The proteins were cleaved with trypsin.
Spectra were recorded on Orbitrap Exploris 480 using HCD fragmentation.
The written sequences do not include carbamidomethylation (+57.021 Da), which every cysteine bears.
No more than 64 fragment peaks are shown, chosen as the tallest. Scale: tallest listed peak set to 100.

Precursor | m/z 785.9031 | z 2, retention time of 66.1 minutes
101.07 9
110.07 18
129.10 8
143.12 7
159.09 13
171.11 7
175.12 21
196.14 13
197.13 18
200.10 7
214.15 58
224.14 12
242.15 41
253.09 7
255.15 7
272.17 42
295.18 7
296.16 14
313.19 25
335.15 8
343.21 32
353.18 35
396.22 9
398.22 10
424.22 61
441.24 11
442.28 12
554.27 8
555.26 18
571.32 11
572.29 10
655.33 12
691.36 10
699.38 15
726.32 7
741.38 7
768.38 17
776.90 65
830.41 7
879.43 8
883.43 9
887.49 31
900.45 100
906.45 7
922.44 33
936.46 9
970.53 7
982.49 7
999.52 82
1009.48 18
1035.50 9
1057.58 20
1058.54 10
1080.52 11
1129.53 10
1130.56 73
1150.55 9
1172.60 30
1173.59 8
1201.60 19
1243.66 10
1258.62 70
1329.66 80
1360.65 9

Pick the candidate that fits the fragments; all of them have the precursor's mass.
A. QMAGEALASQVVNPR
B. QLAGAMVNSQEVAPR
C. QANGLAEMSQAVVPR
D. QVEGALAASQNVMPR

B
In terms of matched b and y ions, the counts are 2 for A, 17 for B, 4 for C and 2 for D.

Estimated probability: 99%
Labelled peaks:
| m/z | ion |
|---|---|
| 900.45 | y8 |
| 999.52 | y9 |
| 1329.66 | y13 |
| 1130.56 | y10 |
| 1258.62 | y12 |
| 776.90 | p-H2O²⁺ |
| 424.22 | b5-NH3 |
| 214.15 | a2 |
| 272.17 | y2 |
| 242.15 | b2 |
| 353.18 | b4-NH3 |
| 343.21 | y3 |
| 313.19 | b3 |
| 175.12 | y1 |
| 1201.60 | y11 |
| 555.26 | b6-NH3 |
| 699.38 | y6 |
| 296.16 | b3-NH3 |
| 224.14 | b2-H2O |
| 442.28 | y4 |
| 571.32 | y5 |
| 441.24 | b5 |
| 1129.53 | b11 |
| 572.29 | b6 |
| 101.07 | a1 |
| 883.43 | y8-NH3 |
| 255.15 | y2-NH3 |
| 295.18 | b3-H2O |
| 171.11 | VA internal |
| 143.12 | VA-CO internal |
| 200.10 | AGA internal |